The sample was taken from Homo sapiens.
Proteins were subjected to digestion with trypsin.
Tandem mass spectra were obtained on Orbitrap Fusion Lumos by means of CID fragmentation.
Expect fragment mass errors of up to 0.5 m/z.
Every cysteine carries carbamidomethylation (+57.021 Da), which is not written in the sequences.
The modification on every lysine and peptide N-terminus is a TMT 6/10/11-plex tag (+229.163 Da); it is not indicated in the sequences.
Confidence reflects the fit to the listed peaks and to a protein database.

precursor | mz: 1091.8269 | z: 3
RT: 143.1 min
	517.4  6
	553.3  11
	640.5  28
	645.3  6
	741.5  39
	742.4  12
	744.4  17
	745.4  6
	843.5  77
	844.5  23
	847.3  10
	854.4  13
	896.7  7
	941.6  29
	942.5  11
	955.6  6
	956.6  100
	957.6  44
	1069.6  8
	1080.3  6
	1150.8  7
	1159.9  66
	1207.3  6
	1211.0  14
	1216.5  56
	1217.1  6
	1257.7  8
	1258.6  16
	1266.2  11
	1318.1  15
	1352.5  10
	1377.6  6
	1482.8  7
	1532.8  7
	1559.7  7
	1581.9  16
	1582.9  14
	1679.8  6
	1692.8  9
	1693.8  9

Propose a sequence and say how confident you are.
- DGDGAVVLPNEDAVCDCSTQSLTSCFAR, probability 99%

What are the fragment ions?
| m/z | ion |
|---|---|
| 517.4 | b3 |
| 553.3 | y4 |
| 640.5 | y5 |
| 645.3 | b5 |
| 741.5 | y6 |
| 742.4 | y6 iso1 |
| 744.4 | b6 |
| 745.4 | b6 iso1 |
| 843.5 | b7 |
| 844.5 | b7 iso1 |
| 847.3 | y14^2 |
| 854.4 | y7 |
| 896.7 | y15^2 |
| 941.6 | y8 |
| 942.5 | y8 iso1 |
| 956.6 | b8 |
| 957.6 | b8 iso1 |
| 1069.6 | y9 |
| 1159.9 | y20^2 |
| 1207.3 | y21-18^2 |
| 1211.0 | b21^2 |
| 1216.5 | y21^2 |
| 1257.7 | y11 |
| 1482.8 | b13 |
| 1532.8 | y13 |
| 1581.9 | b14 |
| 1582.9 | b14 iso1 |
| 1692.8 | y14 |
| 1693.8 | y14 iso1 |

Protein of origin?
Microtubule cross-linking factor 2 (MTCL2, O94964), residues 1601 to 1628.

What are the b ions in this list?
b3, b5, b6, b7, b8, b13, b14 and b21.